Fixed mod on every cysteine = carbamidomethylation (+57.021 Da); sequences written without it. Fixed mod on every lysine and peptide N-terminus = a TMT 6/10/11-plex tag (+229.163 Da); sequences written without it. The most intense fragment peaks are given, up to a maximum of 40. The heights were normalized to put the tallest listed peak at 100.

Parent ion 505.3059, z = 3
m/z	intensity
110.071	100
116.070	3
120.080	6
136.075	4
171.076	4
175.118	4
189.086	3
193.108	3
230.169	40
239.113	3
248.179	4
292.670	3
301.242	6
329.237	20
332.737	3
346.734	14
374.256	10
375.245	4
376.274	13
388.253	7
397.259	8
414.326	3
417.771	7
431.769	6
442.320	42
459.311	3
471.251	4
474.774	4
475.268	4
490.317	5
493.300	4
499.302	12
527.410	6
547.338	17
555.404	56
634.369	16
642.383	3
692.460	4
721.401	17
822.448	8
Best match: VILHTSSGNK
Probability: 99%
Modified residues: only the fixed ones | Chemical formula: C61[13C]8H118N16[15N]2O19 | Theoretical neutral mass: 1512.9030 Da | Precursor mass error: -4.7 ppm | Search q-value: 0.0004 | Protein match: Structural maintenance of chromosomes flexible hinge domain-containing protein 1 (Smchd1, Q6P5D8) | Location: 750-759 | Measured neutral mass: 1512.896 Da
Annotated peaks: 376.274 (y1) | 490.317 (y2) | 547.338 (y3) | 634.369 (y4) | 721.401 (y5) | 822.448 (y6) | 329.237 (b1) | 442.320 (b2) | 555.404 (b3) | 692.460 (b4) | 346.734 (b4(2+)) | 397.259 (b5(2+)) | 471.251 (y7-H2O(2+)) | 388.253 (b5-H2O(2+)) | 431.769 (b6-H2O(2+)) | 301.242 (a1) | 414.326 (a2) | 527.410 (a3) | 499.302 (parent-H2O(3+)) | 171.076 (int. TS-H2O) | 189.086 (int. TS) | 239.113 (int. HT) | 110.071 (imm(H)) | 230.169 (cleaved tag)

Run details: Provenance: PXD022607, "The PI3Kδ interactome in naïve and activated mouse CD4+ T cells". The material is from Mus musculus. Conditions of this sample: material: CD4+ T cell blasts; extract: streptavidin affinity purification; mixed: p110δ-AviTag vs control pull-down, unstimulated vs TCR-stimulated. Cleavage enzyme: trypsin. MS instrument: Q Exactive Plus | fragmentation: HCD.